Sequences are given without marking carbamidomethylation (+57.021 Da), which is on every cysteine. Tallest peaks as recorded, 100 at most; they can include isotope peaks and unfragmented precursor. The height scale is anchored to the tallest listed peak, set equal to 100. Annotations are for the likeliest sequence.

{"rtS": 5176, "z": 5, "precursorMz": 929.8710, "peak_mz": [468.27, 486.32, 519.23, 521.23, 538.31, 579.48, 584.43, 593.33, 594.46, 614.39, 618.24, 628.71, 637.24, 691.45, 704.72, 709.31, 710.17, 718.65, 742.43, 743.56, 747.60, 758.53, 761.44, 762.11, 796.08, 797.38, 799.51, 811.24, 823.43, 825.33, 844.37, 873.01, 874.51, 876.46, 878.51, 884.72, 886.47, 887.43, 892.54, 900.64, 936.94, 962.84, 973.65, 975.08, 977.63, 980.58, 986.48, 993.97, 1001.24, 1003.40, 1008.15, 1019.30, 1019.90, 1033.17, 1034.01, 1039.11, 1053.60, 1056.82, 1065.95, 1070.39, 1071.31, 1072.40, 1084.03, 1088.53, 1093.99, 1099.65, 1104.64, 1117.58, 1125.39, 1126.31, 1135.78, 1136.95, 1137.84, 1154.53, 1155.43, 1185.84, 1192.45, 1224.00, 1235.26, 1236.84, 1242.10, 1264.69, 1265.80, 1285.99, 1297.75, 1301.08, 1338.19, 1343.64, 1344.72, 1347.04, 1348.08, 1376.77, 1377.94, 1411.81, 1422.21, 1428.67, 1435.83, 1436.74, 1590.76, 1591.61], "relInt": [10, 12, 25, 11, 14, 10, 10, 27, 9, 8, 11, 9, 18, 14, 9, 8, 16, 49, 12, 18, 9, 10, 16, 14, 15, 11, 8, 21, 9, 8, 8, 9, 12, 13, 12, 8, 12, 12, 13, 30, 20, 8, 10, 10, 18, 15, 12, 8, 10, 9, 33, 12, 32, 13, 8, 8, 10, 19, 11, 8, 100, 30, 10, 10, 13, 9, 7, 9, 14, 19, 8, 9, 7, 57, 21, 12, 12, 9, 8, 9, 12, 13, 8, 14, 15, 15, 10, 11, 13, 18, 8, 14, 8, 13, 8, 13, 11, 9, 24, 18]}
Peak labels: y27^3 at 1071.31; y29^3 at 1154.53; b12^2 at 718.65; b10^2 at 593.33; y4 at 519.23; y13 at 1590.76; y13 iso1 at 1591.61; y8 at 977.63; b6-H2O at 691.45; b22^2 at 1285.99; y7 at 876.46; b12 at 1435.83; y5 at 618.24; b14^2 at 823.43; b6 at 709.31
Sequence: DTVKKHSEFISYPIQLVVTREVEKEVPEEEETEEVKNEE (0.99)
Modifications: none
Molecular formula: C203H322N50O74
Calculated mass: 4644.2970 Da
Mass error: +4.6 ppm
Matched intensity: 27%
Bond coverage: 10 of 38
Protein: Heat shock protein 90 homolog (swo1, P41887)
Organism: Schizosaccharomyces pombe
Order not fixed by the main ion series: D1-H6, S7-I10, S11-Y12, P13-I14, Q15-V22, E23-V26, P27-E31, K36-E39

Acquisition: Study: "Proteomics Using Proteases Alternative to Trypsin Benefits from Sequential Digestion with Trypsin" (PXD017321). Species of origin: Schizosaccharomyces pombe OY26. Conditions of this sample: strain: oy26; material: whole cell lysate; extract: in-gel digest with AspN. Protease used: Asp-N. Fragmentation was carried out by CID, with LTQ Orbitrap Elite as the instrument. MS2 resolution: low (0.5 m/z tolerance).